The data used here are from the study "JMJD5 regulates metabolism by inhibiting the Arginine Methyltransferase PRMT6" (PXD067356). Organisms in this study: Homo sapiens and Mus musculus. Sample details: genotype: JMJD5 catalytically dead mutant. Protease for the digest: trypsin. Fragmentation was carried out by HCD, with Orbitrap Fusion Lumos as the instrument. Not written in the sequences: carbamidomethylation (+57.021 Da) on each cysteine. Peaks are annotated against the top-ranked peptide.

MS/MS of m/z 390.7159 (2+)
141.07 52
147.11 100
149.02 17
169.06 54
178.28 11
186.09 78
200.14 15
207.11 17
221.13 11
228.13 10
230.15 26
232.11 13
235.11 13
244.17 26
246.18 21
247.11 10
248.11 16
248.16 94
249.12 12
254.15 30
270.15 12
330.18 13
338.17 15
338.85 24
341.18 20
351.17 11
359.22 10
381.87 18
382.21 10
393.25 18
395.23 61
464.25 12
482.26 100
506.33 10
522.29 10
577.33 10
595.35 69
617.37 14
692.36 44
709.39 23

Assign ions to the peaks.
482.26  y4
147.11  y1
248.16  y2
186.09  b2
595.35  y5
395.23  y3
169.06  b2-NH3
692.36  y6-NH3
230.15  y2-H2O
709.39  y6
207.11  int SF-CO
200.14  int NL-CO
235.11  int SF
249.12  int FT
464.25  y4-H2O
221.13  int FT-CO
228.13  int NL
577.33  y5-H2O
382.21  parent-NH3++

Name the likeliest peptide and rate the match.
ANLSFTK
Reliability: high

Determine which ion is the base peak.
m/z 482.26: y4, the last 4 residues (SFTK), charge 1+.

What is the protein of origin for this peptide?
Intermembrane lipid transfer protein VPS13B (VPS13B, Q7Z7G8, Homo sapiens), residues 2053 to 2059; the same sequence is also encoded elsewhere (other genes: 1).